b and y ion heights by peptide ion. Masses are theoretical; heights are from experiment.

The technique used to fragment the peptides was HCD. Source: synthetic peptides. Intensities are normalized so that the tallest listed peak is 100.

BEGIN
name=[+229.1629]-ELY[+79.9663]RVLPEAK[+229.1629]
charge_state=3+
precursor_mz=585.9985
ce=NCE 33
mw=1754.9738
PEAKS
337.208 (I=33)(y4²⁺)  359.213 (I=7)(b1)  376.276 (I=12)(y1)
393.750 (I=3)(y5²⁺)  436.217 (I=15)(b4²⁺)  447.313 (I=19)(y2)
485.752 (I=17)(b5²⁺)  542.294 (I=100)(b6²⁺)  576.355 (I=7)(y3)
590.820 (I=4)(b7²⁺)  642.849 (I=1)(y8²⁺)  655.341 (I=16)(b8²⁺)
673.408 (I=73)(y4)  690.860 (I=6)(b9²⁺)  699.391 (I=12)(y9²⁺)
715.327 (I=1)(b3)  786.492 (I=6)(y5)  885.561 (I=3)(y6)
1083.580 (I=4)(b6)
END

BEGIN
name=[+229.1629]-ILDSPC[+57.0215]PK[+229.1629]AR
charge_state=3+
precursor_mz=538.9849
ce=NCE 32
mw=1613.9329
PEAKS
175.119 (I=9)(y1)  343.254 (I=5)(b1)  350.737 (I=2)(y4²⁺)
456.338 (I=2)(b2)  479.279 (I=3)(y6²⁺)  522.795 (I=100)(y7²⁺)
571.365 (I=49)(b3)  580.308 (I=3)(y8²⁺)  636.850 (I=8)(y9²⁺)
658.397 (I=11)(b4)  685.399 (I=8)(b8²⁺)  700.467 (I=2)(y4)
720.918 (I=7)(b9²⁺)  915.481 (I=2)(b6)
END

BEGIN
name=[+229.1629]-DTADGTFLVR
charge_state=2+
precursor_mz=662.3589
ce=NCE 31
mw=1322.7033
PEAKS
175.119 (I=42)(y1)  274.187 (I=3)(y2)  345.197 (I=20)(b1)
387.271 (I=3)(y3)  446.245 (I=7)(b2)  517.282 (I=6)(b3)
632.309 (I=72)(b4)  635.388 (I=1)(y5)  689.330 (I=7)(b5)
692.409 (I=100)(y6)  790.378 (I=31)(b6)  807.436 (I=7)(y7)
878.473 (I=11)(y8)  937.446 (I=45)(b7)  979.521 (I=33)(y9)
1050.531 (I=34)(b8)  1149.599 (I=17)(b9)
END

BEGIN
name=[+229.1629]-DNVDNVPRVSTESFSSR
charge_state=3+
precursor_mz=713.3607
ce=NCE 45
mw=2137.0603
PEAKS
175.119 (I=56)(y1)  262.151 (I=12)(y2)  345.197 (I=41)(b1)
349.183 (I=9)(y3)  459.240 (I=59)(b2)  496.251 (I=7)(y4)
558.308 (I=26)(b3)  570.304 (I=8)(b8²⁺)  583.283 (I=27)(y5)
626.818 (I=12)(y11²⁺)  673.335 (I=100)(b4)  712.326 (I=9)(y6)
713.878 (I=6)(b11²⁺)  733.373 (I=19)(y13²⁺)  778.399 (I=8)(b12²⁺)
787.378 (I=63)(b5)  813.374 (I=6)(y7)  821.915 (I=6)(b13²⁺)
886.447 (I=15)(b6)  897.442 (I=5)(y16²⁺)  900.406 (I=23)(y8)
982.482 (I=6)(b16²⁺)  999.474 (I=14)(y9)
END

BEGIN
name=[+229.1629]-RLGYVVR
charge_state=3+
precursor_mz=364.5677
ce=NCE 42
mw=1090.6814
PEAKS
175.119 (I=100)(y1)  193.639 (I=19)(b1²⁺)  268.663 (I=1)(y4²⁺)
274.187 (I=43)(y2)  278.692 (I=18)(b3²⁺)  297.174 (I=1)(y5²⁺)
360.224 (I=22)(b4²⁺)  373.256 (I=46)(y3)  386.271 (I=2)(b1)
409.758 (I=4)(b5²⁺)  536.319 (I=13)(y4)  556.377 (I=4)(b3)
593.341 (I=23)(y5)  706.425 (I=11)(y6)  719.440 (I=8)(b4)
END

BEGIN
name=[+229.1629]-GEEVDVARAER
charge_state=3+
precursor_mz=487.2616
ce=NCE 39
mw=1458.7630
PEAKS
175.119 (I=77)(y1)  266.154 (I=3)(y4²⁺)  287.192 (I=9)(b1)
301.672 (I=7)(y5²⁺)  304.162 (I=6)(y2)  351.206 (I=100)(y6²⁺)
375.199 (I=26)(y3)  408.720 (I=4)(y7²⁺)  416.234 (I=43)(b2)
458.254 (I=10)(y8²⁺)  522.775 (I=7)(y9²⁺)  531.300 (I=2)(y4)
543.293 (I=10)(b8²⁺)  545.277 (I=86)(b3)  578.812 (I=1)(b9²⁺)
587.297 (I=3)(y10²⁺)  602.337 (I=2)(y5)  643.333 (I=10)(b10²⁺)
644.345 (I=20)(b4)  701.405 (I=4)(y6)  759.372 (I=79)(b5)
816.432 (I=3)(y7)  858.441 (I=4)(b6)  915.501 (I=1)(y8)
929.478 (I=3)(b7)
END

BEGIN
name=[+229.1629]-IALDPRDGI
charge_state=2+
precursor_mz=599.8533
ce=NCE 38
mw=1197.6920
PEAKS
343.254 (I=8)(b1)  414.291 (I=7)(b2)  527.375 (I=5)(b3)
557.304 (I=100)(y5)  642.402 (I=70)(b4)
END

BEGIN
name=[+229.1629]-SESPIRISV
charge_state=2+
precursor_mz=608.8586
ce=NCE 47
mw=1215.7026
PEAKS
118.086 (I=4)(y1)  205.118 (I=11)(y2)  317.202 (I=14)(b1)
318.202 (I=2)(y3)  446.245 (I=36)(b2)  450.261 (I=17)(b6²⁺)
450.761 (I=7)(y8²⁺)  474.303 (I=4)(y4)  506.803 (I=1)(b7²⁺)
533.277 (I=100)(b3)  550.319 (I=6)(b8²⁺)  587.388 (I=1)(y5)
630.330 (I=4)(b4)  684.440 (I=6)(y6)  743.414 (I=15)(b5)
771.472 (I=12)(y7)  900.515 (I=2)(y8)
END

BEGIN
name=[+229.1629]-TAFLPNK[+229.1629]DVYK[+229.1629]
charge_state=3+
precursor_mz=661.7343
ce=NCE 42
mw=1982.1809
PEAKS
331.218 (I=44)(b1)  376.276 (I=44)(y1)  402.255 (I=75)(b2)
539.339 (I=37)(y2)  549.323 (I=100)(b3)  555.850 (I=4)(y5²⁺)
612.871 (I=2)(y6²⁺)  615.884 (I=3)(b7²⁺)  638.407 (I=35)(y3)
661.398 (I=40)(y7²⁺)  662.407 (I=58)(b4)  673.398 (I=27)(b8²⁺)
717.940 (I=6)(y8²⁺)  722.932 (I=3)(b9²⁺)  753.434 (I=14)(y4)
759.460 (I=1)(b5)  791.474 (I=2)(y9²⁺)  804.464 (I=1)(b10²⁺)
826.992 (I=2)(y10²⁺)  873.503 (I=2)(b6)  1110.692 (I=2)(y5)
1224.735 (I=1)(y6)  1321.788 (I=8)(y7)
END